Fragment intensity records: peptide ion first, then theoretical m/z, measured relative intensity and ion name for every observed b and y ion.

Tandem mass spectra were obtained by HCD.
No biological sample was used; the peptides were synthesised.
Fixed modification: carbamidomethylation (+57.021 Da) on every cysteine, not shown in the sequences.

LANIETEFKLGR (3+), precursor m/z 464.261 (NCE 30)
175.119 = 5 [y1+]
185.128 = 51 [b2+]
232.140 = 20 [y2+]
237.163 = 1 [y4++]
299.171 = 25 [b3+]
310.698 = 9 [y5++]
345.224 = 32 [y3+]
375.219 = 2 [y6++]
412.255 = 1 [b4+]
425.743 = 30 [y7++]
473.319 = 21 [y4+]
490.264 = 44 [y8++]
546.806 = 48 [y9++]
603.828 = 73 [y10++]
620.388 = 42 [y5+]
639.346 = 72 [y11++]
749.430 = 29 [y6+]
850.478 = 78 [y7+]
979.521 = 100 [y8+]
1046.552 = 1 [b9+]
1092.605 = 9 [y9+]

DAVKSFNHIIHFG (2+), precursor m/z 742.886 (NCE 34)
187.071 = 66 [b2+]
223.108 = 27 [y2+]
286.140 = 24 [b3+]
360.167 = 100 [y3+]
450.222 = 41 [b8++]
473.251 = 20 [y4+]
492.756 = 11 [y8++]
501.267 = 12 [b5+]
506.764 = 19 [b9++]
563.306 = 15 [b10++]
586.335 = 8 [y5+]
600.320 = 30 [y10++]
631.836 = 22 [b11++]
649.854 = 9 [y11++]
723.394 = 13 [y6+]
762.378 = 12 [b7+]
899.437 = 33 [b8+]
984.505 = 21 [y8+]
1012.521 = 20 [b9+]
1071.537 = 31 [y9+]
1125.605 = 34 [b10+]
1199.632 = 13 [y10+]

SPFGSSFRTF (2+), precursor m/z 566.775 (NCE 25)
166.086 = 10 [y1+]
185.092 = 36 [b2+]
267.134 = 7 [y2+]
332.160 = 22 [b3+]
372.687 = 1 [y6++]
389.182 = 14 [b4+]
401.198 = 5 [y7++]
423.235 = 5 [y3+]
433.711 = 4 [b8++]
474.732 = 26 [y8++]
476.214 = 6 [b5+]
484.235 = 7 [b9++]
523.259 = 73 [y9++]
563.246 = 2 [b6+]
570.303 = 13 [y4+]
657.336 = 23 [y5+]
710.314 = 1 [b7+]
744.367 = 35 [y6+]
801.389 = 100 [y7+]
866.416 = 5 [b8+]
948.457 = 84 [y8+]
967.463 = 3 [b9+]
1045.510 = 2 [y9+]

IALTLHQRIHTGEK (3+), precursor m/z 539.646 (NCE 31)
147.113 = 4 [y1+]
185.128 = 22 [b2+]
333.177 = 4 [y3+]
399.260 = 2 [b4+]
434.225 = 8 [y4+]
484.767 = 4 [y8++]
553.297 = 21 [y9++]
571.283 = 4 [y5+]
609.839 = 20 [y10++]
660.363 = 55 [y11++]
716.905 = 100 [y12++]
735.912 = 2 [b13++]
752.423 = 100 [y13++]
840.469 = 3 [y7+]
968.527 = 4 [y8+]
1105.586 = 3 [y9+]

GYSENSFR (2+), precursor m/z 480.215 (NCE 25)
175.119 = 3 [y1+]
221.092 = 18 [b2+]
308.124 = 6 [b3+]
322.187 = 3 [y2+]
370.172 = 7 [y6++]
409.219 = 7 [y3+]
437.167 = 1 [b4+]
451.704 = 3 [y7++]
523.262 = 27 [y4+]
638.242 = 1 [b6+]
652.305 = 18 [y5+]
739.337 = 100 [y6+]

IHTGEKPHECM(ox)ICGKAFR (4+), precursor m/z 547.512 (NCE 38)
175.119 = 33 [y1+]
251.150 = 100 [b2+]
289.674 = 6 [y5++]
322.187 = 14 [y2+]
369.689 = 16 [y6++]
393.224 = 52 [y3+]
499.749 = 6 [y8++]
507.897 = 7 [y12+++]
521.319 = 10 [y4+]
538.262 = 6 [b5+]
578.341 = 68 [y5+]
579.764 = 10 [y9++]
595.275 = 7 [b10++]
646.299 = 13 [y16+++]
712.815 = 11 [y11++]
738.372 = 85 [y6+]
761.342 = 18 [y12++]
851.456 = 16 [y7+]
1287.564 = 9 [y10+]

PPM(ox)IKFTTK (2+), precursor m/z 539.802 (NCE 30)
147.113 = 19 [y1+]
195.113 = 5 [b2+]
248.160 = 12 [y2+]
342.148 = 4 [b3+]
349.208 = 5 [y3+]
416.225 = 1 [b7++]
442.749 = 9 [y7++]
455.232 = 2 [b4+]
466.749 = 4 [b8++]
491.276 = 100 [y8++]
583.327 = 5 [b5+]
624.372 = 6 [y5+]
730.396 = 1 [b6+]
737.456 = 10 [y6+]
831.443 = 3 [b7+]
884.491 = 8 [y7+]
932.491 = 4 [b8+]
981.544 = 15 [y8+]

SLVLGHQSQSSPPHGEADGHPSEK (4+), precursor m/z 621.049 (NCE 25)
147.113 = 1 [y1+]
201.123 = 33 [b2+]
257.121 = 1 [y7+++]
276.155 = 1 [y2+]
300.192 = 13 [b3+]
327.664 = 3 [y6++]
363.187 = 1 [y3+]
385.177 = 1 [y7++]
411.727 = 1 [b8++]
413.276 = 2 [b4+]
453.209 = 3 [y13+++]
460.240 = 4 [y4+]
475.756 = 1 [b9++]
482.220 = 1 [y14+++]
511.231 = 1 [y15+++]
513.728 = 1 [y10++]
519.272 = 1 [b10++]
553.917 = 1 [y16+++]
562.788 = 1 [b11++]
582.257 = 1 [y11++]
582.927 = 1 [y17+++]
607.356 = 1 [b6+]
609.959 = 1 [b18+++]
625.614 = 1 [y18+++]
630.784 = 2 [y12++]
654.321 = 1 [y6+]
671.300 = 4 [y19+++]
674.652 = 1 [b20+++]
679.310 = 12 [y13++]
690.307 = 26 [y20+++]
722.826 = 3 [y14++]
728.002 = 49 [y21+++]
735.415 = 1 [b7+]
761.025 = 100 [y22+++]
766.342 = 8 [y15++]
779.028 = 1 [b23+++]
798.719 = 1 [y23+++]
822.447 = 1 [b8+]
830.372 = 1 [y16++]
840.385 = 1 [y8+]
873.888 = 2 [y17++]
914.435 = 2 [b18++]
937.917 = 1 [y18++]
942.945 = 1 [b19++]
1026.449 = 1 [y10+]
1034.957 = 1 [y20++]
1124.569 = 1 [b11+]
1260.560 = 1 [y12+]

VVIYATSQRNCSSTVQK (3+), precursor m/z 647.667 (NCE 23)
147.113 = 2 [y1+]
199.144 = 25 [b2+]
275.171 = 1 [y2+]
312.228 = 8 [b3+]
475.287 = 1 [y4+]
475.292 = 1 [b4+]
540.267 = 2 [y9++]
546.329 = 1 [b5+]
604.296 = 3 [y10++]
646.824 = 4 [b11++]
647.812 = 100 [y11++]
649.352 = 1 [y6+]
698.336 = 17 [y12++]
733.854 = 41 [y13++]
733.856 = 41 [b13++]
815.386 = 67 [y14++]
871.928 = 95 [y15++]
921.462 = 8 [y16++]

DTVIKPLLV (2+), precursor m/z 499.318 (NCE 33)
118.086 = 55 [y1+]
217.082 = 59 [b2+]
231.170 = 32 [y2+]
316.150 = 34 [b3+]
327.695 = 2 [b6++]
344.254 = 3 [y3+]
429.234 = 18 [b4+]
441.307 = 100 [y4+]
569.402 = 48 [y5+]
654.382 = 8 [b6+]
682.486 = 49 [y6+]
767.466 = 44 [b7+]
781.555 = 26 [y7+]
880.550 = 11 [b8+]

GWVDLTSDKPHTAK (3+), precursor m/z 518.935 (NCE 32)
147.113 = 7 [y1+]
218.150 = 9 [y2+]
244.108 = 100 [b2+]
277.158 = 1 [y5++]
319.198 = 10 [y3+]
341.206 = 2 [y6++]
343.176 = 3 [b3+]
398.719 = 1 [y7++]
442.235 = 8 [y8++]
456.257 = 4 [y4+]
458.203 = 1 [b4+]
492.759 = 31 [y9++]
549.301 = 37 [y10++]
553.309 = 24 [y5+]
571.287 = 1 [b5+]
606.815 = 63 [y11++]
656.349 = 98 [y12++]
669.328 = 1 [b12++]
681.404 = 11 [y6+]
704.846 = 1 [b13++]
796.431 = 7 [y7+]
883.463 = 18 [y8+]
984.511 = 16 [y9+]
1097.595 = 3 [y10+]
1212.622 = 2 [y11+]

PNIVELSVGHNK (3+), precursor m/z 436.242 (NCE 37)
147.113 = 21 [y1+]
212.103 = 100 [b2+]
261.156 = 41 [y2+]
277.656 = 4 [y5++]
325.187 = 78 [b3+]
398.215 = 25 [y3+]
424.255 = 28 [b4+]
455.236 = 61 [y4+]
553.298 = 36 [b5+]
554.305 = 33 [y5+]
641.337 = 37 [y6+]
666.382 = 4 [b6+]
754.421 = 10 [y7+]
883.463 = 10 [y8+]
982.532 = 5 [y9+]